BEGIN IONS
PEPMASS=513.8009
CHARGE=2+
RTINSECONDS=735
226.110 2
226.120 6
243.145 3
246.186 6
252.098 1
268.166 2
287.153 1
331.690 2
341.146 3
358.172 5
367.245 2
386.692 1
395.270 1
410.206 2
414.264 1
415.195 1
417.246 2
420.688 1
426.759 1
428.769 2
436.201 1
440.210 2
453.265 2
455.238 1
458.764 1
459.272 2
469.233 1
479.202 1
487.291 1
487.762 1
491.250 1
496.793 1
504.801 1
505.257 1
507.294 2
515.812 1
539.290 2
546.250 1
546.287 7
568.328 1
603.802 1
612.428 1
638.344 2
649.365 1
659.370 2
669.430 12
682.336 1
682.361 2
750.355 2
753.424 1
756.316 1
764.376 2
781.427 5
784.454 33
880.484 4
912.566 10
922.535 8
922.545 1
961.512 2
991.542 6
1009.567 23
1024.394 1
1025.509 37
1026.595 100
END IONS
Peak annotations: 1026.595 prec, 784.454 y8, 669.430 y7, 912.566 y9, 226.120 b2-NH3, 246.186 y2, 781.427 b8, 358.172 b3, 880.484 b9, 341.146 b3-NH3, 243.145 b2, 268.166 internal-VPA, 682.361 b7, 415.195 b4, 504.801 prec-H2O++, 753.424 a8
Call: NKDGVPAVVK, very strong, 99%
Theoretical neutral mass: 1025.5869 Da | Share of listed intensity explained: 58% | Bond coverage: 7 of 9 | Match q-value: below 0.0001 | Precursor neutral mass: 1025.587 Da | Order not shown by the fragments: V5-A7

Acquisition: Enzyme: trypsin. The instrument was timsTOF Pro.